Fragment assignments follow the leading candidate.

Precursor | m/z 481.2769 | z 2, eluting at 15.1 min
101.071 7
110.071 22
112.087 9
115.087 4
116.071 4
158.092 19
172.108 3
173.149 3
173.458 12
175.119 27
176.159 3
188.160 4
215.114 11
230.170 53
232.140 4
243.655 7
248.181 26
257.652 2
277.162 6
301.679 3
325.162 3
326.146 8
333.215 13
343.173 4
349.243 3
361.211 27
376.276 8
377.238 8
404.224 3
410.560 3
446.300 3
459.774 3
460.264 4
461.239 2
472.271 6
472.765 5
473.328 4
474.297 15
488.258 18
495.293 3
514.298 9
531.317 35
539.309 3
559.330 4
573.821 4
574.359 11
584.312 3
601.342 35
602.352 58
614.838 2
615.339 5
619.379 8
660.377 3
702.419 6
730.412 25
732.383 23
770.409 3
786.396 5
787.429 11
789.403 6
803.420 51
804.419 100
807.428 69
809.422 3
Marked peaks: [(602.352, "b4"), (230.170, "tag ion"), (601.342, "y6"), (531.317, "b3"), (361.211, "b1"), (175.119, "y1"), (730.412, "b5"), (158.092, "y1-NH3"), (488.258, "y5"), (474.297, "b2"), (333.215, "a1"), (215.114, "y2-NH3"), (787.429, "b6"), (574.359, "a4"), (112.087, "R-NH3 immonium"), (101.071, "Q immonium"), (702.419, "a5"), (472.271, "parent-H2O²⁺"), (472.765, "parent-NH3²⁺"), (232.140, "y2"), (343.173, "y3-NH3"), (584.312, "y6-NH3"), (770.409, "b6-NH3"), (446.300, "a2")]
Best match: (tmt)-MLGAQGR
Assignment confidence: 0.99
Molecular formula: C37[13C]4H73N12[15N]O11S | Theoretical neutral mass: 960.5378 Da | Error: +1.5 ppm | Matched intensity: 48% | Protein: Cytosolic Fe-S cluster assembly factor NUBP2 (NUBP2, Q9Y5Y2) | Position in protein: 61-67 | Organism: Homo sapiens | Neutral mass: 960.539 Da

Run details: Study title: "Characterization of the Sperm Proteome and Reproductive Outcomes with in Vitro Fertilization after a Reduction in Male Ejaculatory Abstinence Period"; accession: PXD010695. This one is from Homo sapiens. Sample conditions: material: sperm from semen; clinical group: normal. Digest: trypsin. Which instrument and fragmentation? Orbitrap Fusion and HCD.